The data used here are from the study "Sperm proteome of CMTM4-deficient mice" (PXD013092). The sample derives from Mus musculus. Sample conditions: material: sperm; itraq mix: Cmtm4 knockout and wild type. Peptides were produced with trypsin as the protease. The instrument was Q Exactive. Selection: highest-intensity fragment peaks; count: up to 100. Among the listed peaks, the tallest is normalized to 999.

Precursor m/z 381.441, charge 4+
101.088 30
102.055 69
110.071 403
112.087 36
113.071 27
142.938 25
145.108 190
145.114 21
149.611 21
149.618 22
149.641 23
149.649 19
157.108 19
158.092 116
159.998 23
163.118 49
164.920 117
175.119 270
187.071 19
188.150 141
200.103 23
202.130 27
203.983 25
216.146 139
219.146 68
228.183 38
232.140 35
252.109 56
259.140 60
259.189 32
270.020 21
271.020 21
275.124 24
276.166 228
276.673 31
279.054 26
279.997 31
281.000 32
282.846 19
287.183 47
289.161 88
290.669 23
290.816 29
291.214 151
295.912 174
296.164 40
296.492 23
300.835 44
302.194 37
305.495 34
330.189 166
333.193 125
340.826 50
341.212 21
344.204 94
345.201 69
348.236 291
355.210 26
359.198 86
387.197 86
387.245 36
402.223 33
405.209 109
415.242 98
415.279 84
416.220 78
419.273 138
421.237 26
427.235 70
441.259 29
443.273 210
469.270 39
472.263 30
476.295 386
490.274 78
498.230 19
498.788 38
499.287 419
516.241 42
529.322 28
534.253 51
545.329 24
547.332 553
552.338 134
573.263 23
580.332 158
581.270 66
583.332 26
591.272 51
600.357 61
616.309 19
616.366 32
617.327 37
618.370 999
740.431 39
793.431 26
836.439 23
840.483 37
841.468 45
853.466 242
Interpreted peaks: y1 +R at 175.119 | y2 +T at 276.166 | y3 +E at 405.209 | y4 +E at 534.253 | y5 +G at 591.272 | b1 +(itraq4)-G at 202.130 | b2 +Q at 330.189 | b3 +L at 443.273 | b4 +H at 580.332 | b4(2+) at 290.669 | b5(2+) +H at 359.198 | b6(2+) +N at 416.220 | y1-18 at 157.108 | y1-17 at 158.092 | y2-17 at 259.140 | y3-18 at 387.197 | y4-18 at 516.241 | y5-18 at 573.263 | a2 at 302.194 | a3 at 415.279 | a4 at 552.338 | imm. E at 102.055 | imm. H at 110.071 | imm. R-17 at 112.087 | whole tag at 145.108
Call: (itraq4)-GQLHHNTGEETR
Estimated confidence: secure, 99%
PTMs: an iTRAQ 4-plex tag on the N-terminus; Cleavages seen: 11 of 11; Stretches of unproven order: none